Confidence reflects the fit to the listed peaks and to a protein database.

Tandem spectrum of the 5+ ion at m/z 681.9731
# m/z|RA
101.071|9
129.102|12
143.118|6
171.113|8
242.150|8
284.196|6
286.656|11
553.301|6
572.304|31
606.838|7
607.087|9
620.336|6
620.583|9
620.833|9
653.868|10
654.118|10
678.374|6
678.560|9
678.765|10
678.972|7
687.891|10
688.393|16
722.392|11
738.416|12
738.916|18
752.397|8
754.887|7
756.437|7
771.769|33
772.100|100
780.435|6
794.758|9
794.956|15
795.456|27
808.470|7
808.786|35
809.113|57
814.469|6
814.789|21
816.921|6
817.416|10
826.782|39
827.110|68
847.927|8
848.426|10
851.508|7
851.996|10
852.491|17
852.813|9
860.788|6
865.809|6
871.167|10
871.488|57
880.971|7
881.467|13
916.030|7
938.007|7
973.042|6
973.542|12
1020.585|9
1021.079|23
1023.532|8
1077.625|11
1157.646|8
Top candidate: LRITGSQATPCISEFSLFRQPAGAVRPSIFR
P(correct): 60%
Lower-ranked matches: none close
Measured neutral mass: 3404.829 Da
Peak annotations: 101.07: immonium Q | 678.37: parent-H2O^5 | 678.56: parent-NH3^5 | 678.77: parent-NH3^5 iso1 | 678.97: parent-NH3^5 iso2 | 722.39: y19^3 | 738.42: b7-H2O | 756.44: b7 | 826.78: y22^3 | 827.11: y22^3 iso1

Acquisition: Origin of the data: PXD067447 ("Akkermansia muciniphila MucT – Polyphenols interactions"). Sample species: Akkermansia muciniphila ATCC BAA-835. The study examines how the gut bacterium Akkermansia muciniphila MucT adapts at the proteome level to dietary proanthocyanidins, with attention to iron acquisition and xenosiderophore uptake. Cultures were grown in basal medium with cranberry PACs, grape skin PACs, urolithin A or a vehicle control, in triplicate, and harvested after 12 and 21 hours. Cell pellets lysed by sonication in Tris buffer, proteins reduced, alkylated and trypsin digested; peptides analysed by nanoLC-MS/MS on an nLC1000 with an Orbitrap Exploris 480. Experimental condition: strain: MucT (ATCC BAA-835); material: cells; medium: basal medium; treatment: vehicle control; time: 12 h. Proteins were proteolysed with trypsin. Spectra from Orbitrap Exploris 480, fragmentation method HCD.